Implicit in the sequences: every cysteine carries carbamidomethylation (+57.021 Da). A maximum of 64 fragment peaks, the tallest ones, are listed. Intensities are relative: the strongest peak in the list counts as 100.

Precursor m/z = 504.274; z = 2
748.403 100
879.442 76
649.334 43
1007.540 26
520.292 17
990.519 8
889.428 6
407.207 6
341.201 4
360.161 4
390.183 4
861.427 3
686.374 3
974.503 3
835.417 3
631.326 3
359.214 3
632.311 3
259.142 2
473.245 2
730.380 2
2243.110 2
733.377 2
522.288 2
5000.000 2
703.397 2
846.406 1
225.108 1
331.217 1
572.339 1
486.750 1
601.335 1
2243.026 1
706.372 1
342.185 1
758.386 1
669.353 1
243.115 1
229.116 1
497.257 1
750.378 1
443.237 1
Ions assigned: 407.21 y3 +MTR; 520.29 y4 +I; 649.33 y5 +E; 748.40 y6 +V; 879.44 y7 +M; 359.21 b3 +KMV; 601.34 b5 +EI; 259.14 y2-NH3; 390.18 y3-NH3; 631.33 y5-H2O; 632.31 y5-NH3; 861.43 y7-H2O; 243.12 b2-NH3; 341.20 b3-H2O; 342.19 b3-NH3; 331.22 a3; 1007.54 precursor; 229.12 internal-VE; 360.16 internal-MVE; 473.25 internal-MVEI
Best candidate: KMVEIMTR (confidence 99%)
Formula: C42H78N12O12S2
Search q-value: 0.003

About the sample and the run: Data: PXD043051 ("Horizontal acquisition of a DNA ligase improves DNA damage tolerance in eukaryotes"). Sample from Adineta vaga. Sample conditions: material: whole animal soluble protein extract. Enzyme: trypsin. The instrument was timsTOF Pro.